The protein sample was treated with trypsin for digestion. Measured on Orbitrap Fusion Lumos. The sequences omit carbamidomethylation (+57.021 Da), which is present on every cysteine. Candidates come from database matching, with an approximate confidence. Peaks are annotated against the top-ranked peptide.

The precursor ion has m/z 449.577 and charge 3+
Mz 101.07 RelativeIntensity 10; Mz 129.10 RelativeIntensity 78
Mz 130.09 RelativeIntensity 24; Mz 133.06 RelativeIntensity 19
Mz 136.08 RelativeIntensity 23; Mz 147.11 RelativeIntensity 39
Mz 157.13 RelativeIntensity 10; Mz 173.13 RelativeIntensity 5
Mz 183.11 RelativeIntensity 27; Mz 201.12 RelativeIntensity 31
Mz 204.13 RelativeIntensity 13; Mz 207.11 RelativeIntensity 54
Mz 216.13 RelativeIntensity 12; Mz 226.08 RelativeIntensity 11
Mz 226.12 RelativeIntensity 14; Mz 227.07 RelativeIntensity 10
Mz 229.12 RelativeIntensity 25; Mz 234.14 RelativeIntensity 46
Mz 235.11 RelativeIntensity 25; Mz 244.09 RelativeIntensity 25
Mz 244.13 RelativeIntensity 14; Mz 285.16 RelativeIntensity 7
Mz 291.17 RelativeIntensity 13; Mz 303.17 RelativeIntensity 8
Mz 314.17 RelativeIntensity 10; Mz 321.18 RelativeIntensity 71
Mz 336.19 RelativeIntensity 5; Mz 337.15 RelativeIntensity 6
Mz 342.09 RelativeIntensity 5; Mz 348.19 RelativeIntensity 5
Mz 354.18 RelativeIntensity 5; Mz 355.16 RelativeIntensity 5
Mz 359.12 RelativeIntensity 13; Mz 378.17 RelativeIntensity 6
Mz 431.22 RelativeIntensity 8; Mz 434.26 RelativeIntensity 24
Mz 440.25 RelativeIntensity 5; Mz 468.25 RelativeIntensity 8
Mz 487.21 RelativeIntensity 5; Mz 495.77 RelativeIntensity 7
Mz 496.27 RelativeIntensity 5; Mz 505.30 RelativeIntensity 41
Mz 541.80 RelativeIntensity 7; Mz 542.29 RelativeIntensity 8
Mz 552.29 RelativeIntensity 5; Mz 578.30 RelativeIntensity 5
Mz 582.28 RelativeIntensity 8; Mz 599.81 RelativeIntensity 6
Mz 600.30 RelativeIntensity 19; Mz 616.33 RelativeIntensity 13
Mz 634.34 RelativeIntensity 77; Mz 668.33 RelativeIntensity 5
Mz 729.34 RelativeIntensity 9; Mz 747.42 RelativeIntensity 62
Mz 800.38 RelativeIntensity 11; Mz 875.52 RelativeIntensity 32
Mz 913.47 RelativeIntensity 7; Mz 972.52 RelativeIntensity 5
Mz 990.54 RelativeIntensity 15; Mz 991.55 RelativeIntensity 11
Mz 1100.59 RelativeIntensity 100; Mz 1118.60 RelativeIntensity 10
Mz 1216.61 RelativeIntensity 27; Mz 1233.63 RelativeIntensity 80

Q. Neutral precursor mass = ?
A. 1345.709 Da, from (m/z − 1.00728) × 3.

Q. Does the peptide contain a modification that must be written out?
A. No, there is none to report.

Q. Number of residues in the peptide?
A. Number of residues: 12.

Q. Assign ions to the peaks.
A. y1 = 147.11; y2 = 234.14; y3 = 321.18; y4 = 434.26; y5 = 505.30; y6 = 634.34; y7 = 747.42; y8 = 875.52; y9 = 990.54; y9^2 = 495.77; y10 = 1118.60; y11 = 1233.63; b2 = 229.12; b5 = 600.30; y1-H2O = 129.10; y1-NH3 = 130.09; y2-H2O = 216.13; y3-H2O = 303.17; y6-H2O = 616.33; y10-H2O = 1100.59; y11-NH3 = 1216.61; b5-H2O = 582.28; b6-H2O^2 = 348.19; a2 = 201.12; internal DQ = 244.09; internal IEA = 314.17; internal DQD = 359.12; internal DQDK = 487.21; Imm-Q = 101.07

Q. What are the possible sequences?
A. LDQDKIEALSSK
ID confidence: 0.99